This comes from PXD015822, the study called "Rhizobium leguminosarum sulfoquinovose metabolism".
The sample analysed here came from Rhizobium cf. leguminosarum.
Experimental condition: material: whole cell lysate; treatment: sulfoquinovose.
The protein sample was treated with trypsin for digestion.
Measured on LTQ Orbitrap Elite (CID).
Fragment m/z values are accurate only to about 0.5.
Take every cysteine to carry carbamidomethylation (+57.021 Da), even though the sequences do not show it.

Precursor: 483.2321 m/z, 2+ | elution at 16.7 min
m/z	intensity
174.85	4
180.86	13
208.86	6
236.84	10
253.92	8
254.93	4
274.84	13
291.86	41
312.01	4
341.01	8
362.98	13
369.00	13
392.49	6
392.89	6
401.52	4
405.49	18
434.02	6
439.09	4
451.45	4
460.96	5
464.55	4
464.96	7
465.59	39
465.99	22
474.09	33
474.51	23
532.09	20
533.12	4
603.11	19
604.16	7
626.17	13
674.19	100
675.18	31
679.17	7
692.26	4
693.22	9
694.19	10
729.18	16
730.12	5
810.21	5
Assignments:
m/z 174.85: y_1 +R
m/z 312.01: y_2 +H
m/z 369.00: y_3 +G
m/z 532.09: y_4 +Y
m/z 603.11: y_5 +A
m/z 674.19: y_6 +A
m/z 401.52: y_7(2+) +Q
m/z 291.86: b_2 +YQ
m/z 362.98: b_3 +A
m/z 434.02: b_4 +A
m/z 274.84: b_2-NH3
m/z 626.17: a_6
m/z 474.09: precursor-H2O(2+)
m/z 533.12: y_4 M+1
m/z 604.16: y_5 M+1
m/z 675.18: y_6 M+1
Proposed sequence: YQAAYGHR
ID confidence: 99%
PTMs: none; Formula: C43H60N14O12; Calculated monoisotopic mass: 964.4515 Da; Bond coverage: 7 of 7; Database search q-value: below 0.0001; Neutral mass: 964.450 Da; Order taken from the database: none